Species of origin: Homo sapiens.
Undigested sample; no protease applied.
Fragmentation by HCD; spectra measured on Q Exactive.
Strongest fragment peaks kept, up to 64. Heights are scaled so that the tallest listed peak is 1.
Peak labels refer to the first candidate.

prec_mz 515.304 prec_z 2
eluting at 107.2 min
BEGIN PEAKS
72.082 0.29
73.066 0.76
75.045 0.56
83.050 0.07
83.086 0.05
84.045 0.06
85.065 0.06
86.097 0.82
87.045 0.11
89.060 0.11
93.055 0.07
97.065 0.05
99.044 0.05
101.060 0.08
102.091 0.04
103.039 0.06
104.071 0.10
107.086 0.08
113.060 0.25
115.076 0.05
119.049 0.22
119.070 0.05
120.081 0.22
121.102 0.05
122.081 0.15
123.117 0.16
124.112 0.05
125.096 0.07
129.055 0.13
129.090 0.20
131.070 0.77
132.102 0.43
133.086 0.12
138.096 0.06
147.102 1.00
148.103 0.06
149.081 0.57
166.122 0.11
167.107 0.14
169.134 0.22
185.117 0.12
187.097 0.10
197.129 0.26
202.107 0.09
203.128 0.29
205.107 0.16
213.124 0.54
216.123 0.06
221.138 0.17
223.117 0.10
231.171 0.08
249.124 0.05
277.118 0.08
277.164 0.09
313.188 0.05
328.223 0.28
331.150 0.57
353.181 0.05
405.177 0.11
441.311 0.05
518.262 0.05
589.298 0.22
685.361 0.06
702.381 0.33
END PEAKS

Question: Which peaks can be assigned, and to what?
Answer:
y1: 132.10
y2: 231.17
y3: 328.22
y4: 441.31
b2: 277.12
b3: 405.18
b4: 518.26
b5: 589.30
b6: 702.38
b6-17: 685.36
a2: 249.12
int(QLA): 313.19
V immonium: 72.08
E-18 immonium: 84.05
L/I immonium: 86.10
F immonium: 120.08

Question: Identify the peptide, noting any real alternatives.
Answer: FEQLALPVL (confidence 99%)